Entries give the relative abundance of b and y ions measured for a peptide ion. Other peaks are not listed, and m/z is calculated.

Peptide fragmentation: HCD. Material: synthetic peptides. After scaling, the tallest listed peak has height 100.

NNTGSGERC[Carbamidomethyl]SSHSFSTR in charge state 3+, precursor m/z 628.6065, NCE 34
175.119 17 y1
229.093 22 b2
597.299 53 y5
612.781 10 y10^2
705.813 17 y12^2
734.358 11 y6
749.329 17 y13^2
777.839 100 y14^2
828.363 75 y15^2
885.385 15 y16^2

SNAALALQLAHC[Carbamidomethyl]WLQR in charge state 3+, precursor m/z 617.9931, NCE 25
175.119 4 y1
202.082 50 b2
273.119 36 b3
303.178 2 y2
344.156 15 b4
416.262 2 y3
450.219 4 y6^2
457.241 6 b5
485.737 3 y7^2
528.278 3 b6
542.279 2 y8^2
602.341 2 y4
606.309 9 y9^2
641.362 1 b7
662.851 35 y10^2
698.369 95 y11^2
754.911 100 y12^2
762.372 5 y5
769.420 2 b8
790.430 68 y13^2
825.948 81 y14^2
882.970 3 y15^2
899.430 8 y6
970.468 6 y7
1083.552 4 y8
1211.610 2 y9

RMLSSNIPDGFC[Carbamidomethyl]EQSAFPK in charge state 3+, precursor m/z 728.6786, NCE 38
147.113 12 y1
201.120 3 b3^2
244.166 44 y2
288.149 3 b2
288.152 3 b5^2
391.234 10 y3
401.233 7 b3
462.271 4 y4
488.265 6 b4
549.303 8 y5
575.297 9 b5
677.362 6 y6
689.340 100 b6
802.424 23 b7
806.404 7 y7
966.435 9 y8
1014.504 6 b9
1071.525 6 b10
1170.525 5 y10
1285.552 4 y11
1382.604 5 y12

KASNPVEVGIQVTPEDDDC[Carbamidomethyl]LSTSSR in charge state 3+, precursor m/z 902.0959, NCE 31
175.119 5 y1
200.139 4 b2
262.151 4 y2
287.171 1 b3
299.171 9 b6^2
349.183 9 y3
363.693 3 b7^2
401.214 6 b4
413.227 4 b8^2
441.738 15 b9^2
450.231 9 y4
498.280 9 b10^2
537.263 23 y5
562.309 8 b11^2
597.336 8 b6
611.843 5 b12^2
650.347 8 y6
662.367 6 b13^2
691.280 47 y12^2
726.378 19 b7
741.804 10 y13^2
810.377 26 y7
825.446 23 b8
882.468 52 b9
925.404 18 y8
995.552 28 b10
1040.431 16 y9
1123.611 23 b11
1155.458 23 y10
1178.552 1 b22^2
1222.679 6 b12
1284.501 13 y11
1323.727 7 b13
1381.554 100 y12
1482.601 18 y13
1581.670 5 y14
1709.728 1 y15

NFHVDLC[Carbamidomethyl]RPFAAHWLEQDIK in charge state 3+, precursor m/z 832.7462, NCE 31
147.113 71 y1
260.197 100 y2
375.224 9 y3
399.178 77 b3
498.246 10 b4
503.282 10 y4
632.325 11 y5
726.357 7 b6
783.375 11 b13^2
876.415 10 b14^2
931.488 35 y7
942.483 12 y15^2
999.996 46 y16^2
1049.531 40 y17^2
1118.060 28 y18^2
1119.021 48 b18^2
1139.584 9 y9

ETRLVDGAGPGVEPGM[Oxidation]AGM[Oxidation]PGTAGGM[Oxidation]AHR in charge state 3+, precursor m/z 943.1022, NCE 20
175.119 6 y1
312.178 3 y2
387.199 5 b3
485.730 36 y10^2
527.270 6 b11^2
559.247 6 y11^2
576.804 11 b12^2
587.758 5 y12^2
599.351 6 b5
623.277 5 y13^2
641.325 9 b13^2
644.293 8 y6
689.852 3 b14^2
714.378 29 b6
773.832 100 y16^2
791.880 4 b16^2
816.378 4 y8
827.399 6 b17^2
838.353 20 y17^2
842.437 16 b8
855.909 6 b18^2
873.400 6 y9
899.458 20 b9
929.427 31 b19^2
964.924 16 y20^2
970.452 64 y10
993.435 16 y21^2
1053.532 3 b11
1056.988 5 b22^2
1057.464 31 y23^2
1092.507 5 b23^2
1114.978 5 y24^2
1117.488 6 y11
1152.601 20 b12
1174.509 7 y12
1245.546 5 y13
1281.643 67 b13
1327.094 4 b28^2
1546.656 13 y16
1582.753 4 b16
1675.698 4 y17
1857.847 5 b19